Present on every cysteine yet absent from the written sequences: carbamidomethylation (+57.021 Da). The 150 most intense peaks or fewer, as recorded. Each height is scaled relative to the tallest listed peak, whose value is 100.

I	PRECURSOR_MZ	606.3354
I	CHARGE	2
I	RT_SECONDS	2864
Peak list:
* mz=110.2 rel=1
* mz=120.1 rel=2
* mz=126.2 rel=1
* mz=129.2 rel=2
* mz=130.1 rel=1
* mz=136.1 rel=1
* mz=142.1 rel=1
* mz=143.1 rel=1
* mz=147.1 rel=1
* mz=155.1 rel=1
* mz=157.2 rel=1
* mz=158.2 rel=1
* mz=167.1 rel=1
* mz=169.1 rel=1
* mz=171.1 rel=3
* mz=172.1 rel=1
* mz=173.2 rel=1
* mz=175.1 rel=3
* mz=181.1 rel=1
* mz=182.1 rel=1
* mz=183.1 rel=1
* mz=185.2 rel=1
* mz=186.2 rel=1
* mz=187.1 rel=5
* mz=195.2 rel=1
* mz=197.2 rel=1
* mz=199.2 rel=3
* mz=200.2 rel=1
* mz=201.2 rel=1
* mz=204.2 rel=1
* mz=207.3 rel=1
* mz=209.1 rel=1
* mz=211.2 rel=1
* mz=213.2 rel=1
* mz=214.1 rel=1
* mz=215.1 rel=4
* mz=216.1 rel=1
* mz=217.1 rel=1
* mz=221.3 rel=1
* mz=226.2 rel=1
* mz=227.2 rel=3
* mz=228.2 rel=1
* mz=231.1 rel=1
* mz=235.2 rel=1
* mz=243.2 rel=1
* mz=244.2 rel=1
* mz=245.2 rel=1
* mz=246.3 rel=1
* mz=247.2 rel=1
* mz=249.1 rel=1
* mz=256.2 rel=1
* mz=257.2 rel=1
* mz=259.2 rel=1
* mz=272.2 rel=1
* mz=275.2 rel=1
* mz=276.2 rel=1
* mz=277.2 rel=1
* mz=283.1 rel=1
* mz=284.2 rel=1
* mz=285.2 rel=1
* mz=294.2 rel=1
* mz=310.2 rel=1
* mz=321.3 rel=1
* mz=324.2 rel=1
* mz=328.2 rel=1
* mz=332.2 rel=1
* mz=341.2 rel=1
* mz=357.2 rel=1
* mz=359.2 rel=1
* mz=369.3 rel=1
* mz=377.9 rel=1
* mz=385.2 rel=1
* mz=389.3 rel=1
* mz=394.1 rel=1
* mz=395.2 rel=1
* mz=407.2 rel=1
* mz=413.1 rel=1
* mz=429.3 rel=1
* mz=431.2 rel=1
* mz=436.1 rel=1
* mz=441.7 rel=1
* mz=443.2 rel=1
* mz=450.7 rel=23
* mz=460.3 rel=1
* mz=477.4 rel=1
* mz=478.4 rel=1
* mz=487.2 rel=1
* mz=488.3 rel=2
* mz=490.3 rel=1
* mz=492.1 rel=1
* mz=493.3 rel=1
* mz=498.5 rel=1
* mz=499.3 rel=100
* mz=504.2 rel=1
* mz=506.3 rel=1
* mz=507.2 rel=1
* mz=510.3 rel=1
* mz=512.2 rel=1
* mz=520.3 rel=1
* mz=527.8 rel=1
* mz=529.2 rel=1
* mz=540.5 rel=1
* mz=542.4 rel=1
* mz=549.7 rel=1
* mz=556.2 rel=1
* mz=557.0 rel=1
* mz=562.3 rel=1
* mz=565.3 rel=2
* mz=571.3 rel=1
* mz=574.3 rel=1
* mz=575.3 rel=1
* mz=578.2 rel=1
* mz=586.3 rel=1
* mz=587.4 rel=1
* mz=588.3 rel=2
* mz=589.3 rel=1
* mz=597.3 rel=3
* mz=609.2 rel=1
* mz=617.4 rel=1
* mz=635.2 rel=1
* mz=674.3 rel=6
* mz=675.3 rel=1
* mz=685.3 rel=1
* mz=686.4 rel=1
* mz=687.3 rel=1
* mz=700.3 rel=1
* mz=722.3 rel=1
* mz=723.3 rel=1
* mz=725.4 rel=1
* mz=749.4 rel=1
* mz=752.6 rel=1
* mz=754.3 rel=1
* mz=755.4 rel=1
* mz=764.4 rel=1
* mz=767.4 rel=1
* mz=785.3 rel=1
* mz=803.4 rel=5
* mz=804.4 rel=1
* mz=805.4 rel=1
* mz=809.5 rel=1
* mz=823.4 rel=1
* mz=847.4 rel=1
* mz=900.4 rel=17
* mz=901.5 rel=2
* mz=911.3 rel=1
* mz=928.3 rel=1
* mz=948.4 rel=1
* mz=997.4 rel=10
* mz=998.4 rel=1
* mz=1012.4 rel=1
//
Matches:
1. ITPPEGEVITR - near certain
Mass error: +0.4 ppm; Bond coverage: 5 of 10; Order taken from the database: I1-T2, G6-T10
Peak identities: 175.1: y1, 187.1: a2, 215.1: b2, 450.7: y8^2, 499.3: y9^2, 597.3: precursor-H2O^2, 674.3: y6, 675.3: y6+i, 803.4: y7, 804.4: y7+i, 900.4: y8, 901.5: y8+i, 997.4: y9, 998.4: y9+i

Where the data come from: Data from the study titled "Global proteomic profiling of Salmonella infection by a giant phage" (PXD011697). The sample originates from Salmonella phage SPN3US. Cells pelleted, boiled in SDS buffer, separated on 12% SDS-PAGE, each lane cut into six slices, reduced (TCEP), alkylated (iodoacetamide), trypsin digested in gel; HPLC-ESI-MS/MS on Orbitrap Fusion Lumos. Conditions of this sample: material: cells; medium: M9CA medium with glucose. The peptides result from digestion with trypsin. Data acquired on Orbitrap Fusion Lumos. The fragment scans are low resolution (about ±0.5 m/z).